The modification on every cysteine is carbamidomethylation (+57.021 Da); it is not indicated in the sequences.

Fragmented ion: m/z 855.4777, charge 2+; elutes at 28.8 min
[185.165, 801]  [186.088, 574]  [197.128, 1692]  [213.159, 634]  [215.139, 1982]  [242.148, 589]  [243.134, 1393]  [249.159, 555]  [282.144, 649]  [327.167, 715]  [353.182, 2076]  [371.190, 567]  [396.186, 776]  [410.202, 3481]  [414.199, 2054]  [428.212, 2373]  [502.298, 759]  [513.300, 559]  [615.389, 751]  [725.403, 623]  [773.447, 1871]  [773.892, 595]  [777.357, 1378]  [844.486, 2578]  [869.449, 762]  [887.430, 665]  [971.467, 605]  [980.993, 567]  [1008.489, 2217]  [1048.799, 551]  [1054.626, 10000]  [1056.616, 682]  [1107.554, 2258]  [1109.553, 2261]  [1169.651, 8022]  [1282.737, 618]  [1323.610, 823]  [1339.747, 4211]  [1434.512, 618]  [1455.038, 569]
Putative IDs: {"EIQGIDPIASAIQNLK": "very high, 99%"}
Chemical formula: C75H128N20O25
Share of listed intensity explained: 68%
Protein match: TRAF family member-associated NF-kappa-B activator (TANK, Q92844)
Protein positions: 289-304
Precursor neutral mass: 1708.941 Da
Residues the ladder does not order: E1-I2, P7-I8, S10-A11, Q13-K16
Annotated peaks:
[185.165, 801][none]  [186.088, 574][int. QG]  [197.128, 1692][none]  [213.159, 634][none]  [215.139, 1982][a2]  [242.148, 589][int. IQ]  [243.134, 1393][b2]  [249.159, 555][none]  [282.144, 649][none]  [327.167, 715][none]  [353.182, 2076][b3-H2O]  [371.190, 567][b3]  [396.186, 776][none]  [410.202, 3481][b4-H2O]  [414.199, 2054][int. QGID]  [428.212, 2373][b4]  [502.298, 759][y4]  [513.300, 559][none]  [615.389, 751][y5]  [725.403, 623][y14-H2O²⁺]  [773.447, 1871][y7]  [773.892, 595][none]  [777.357, 1378][none]  [844.486, 2578][y8]  [869.449, 762][none]  [887.430, 665][none]  [971.467, 605][none]  [980.993, 567][none]  [1008.489, 2217][none]  [1048.799, 551][none]  [1054.626, 10000][y10]  [1056.616, 682][none]  [1107.554, 2258][none]  [1109.553, 2261][none]  [1169.651, 8022][y11]  [1282.737, 618][y12]  [1323.610, 823][none]  [1339.747, 4211][y13]  [1434.512, 618][none]  [1455.038, 569][none]

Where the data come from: Sample: Homo sapiens. The sample: strain: HEK293T; material: virus-like particles; genotype: GAG-TANK bait. Fragmented using HCD.